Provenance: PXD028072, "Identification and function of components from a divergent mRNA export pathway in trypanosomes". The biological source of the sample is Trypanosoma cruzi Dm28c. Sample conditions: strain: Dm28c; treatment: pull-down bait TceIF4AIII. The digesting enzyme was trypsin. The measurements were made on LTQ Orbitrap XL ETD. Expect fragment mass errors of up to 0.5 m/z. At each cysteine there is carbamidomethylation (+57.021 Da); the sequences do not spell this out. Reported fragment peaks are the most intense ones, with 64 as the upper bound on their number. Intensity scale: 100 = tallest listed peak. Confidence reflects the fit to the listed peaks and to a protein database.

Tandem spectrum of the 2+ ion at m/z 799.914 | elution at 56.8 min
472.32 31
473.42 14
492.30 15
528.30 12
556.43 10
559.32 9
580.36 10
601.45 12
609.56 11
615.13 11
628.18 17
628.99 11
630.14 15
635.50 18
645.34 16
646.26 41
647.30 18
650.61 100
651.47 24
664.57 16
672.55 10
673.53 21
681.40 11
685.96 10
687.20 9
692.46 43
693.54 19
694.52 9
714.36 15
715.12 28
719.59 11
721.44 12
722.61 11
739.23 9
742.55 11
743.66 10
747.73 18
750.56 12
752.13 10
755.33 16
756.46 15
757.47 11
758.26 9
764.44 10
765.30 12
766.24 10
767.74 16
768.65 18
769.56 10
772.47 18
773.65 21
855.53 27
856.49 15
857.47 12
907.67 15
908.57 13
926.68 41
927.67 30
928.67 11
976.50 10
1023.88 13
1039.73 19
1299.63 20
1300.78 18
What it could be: {"AVEPYIAYGYPSLR": 0.99}
Chemical formula: C76H111N17O21 | Calculated mass: 1597.8140 Da | Matched intensity: 42% | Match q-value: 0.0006 | From protein: 60S ribosomal protein L7 (TCDM_01378, V5DR72) | Residues: 129-142
Assigned peaks:
mz,ion
472.32,y4
473.42,y4 iso1
635.50,y5
650.61,y11++
673.53,b6
692.46,y6
693.54,y6 iso1
715.12,y12++
855.53,y7
856.49,y7 iso1
907.67,b8
926.68,y8
927.67,y8 iso1
1039.73,y9
1299.63,y11
1300.78,y11 iso1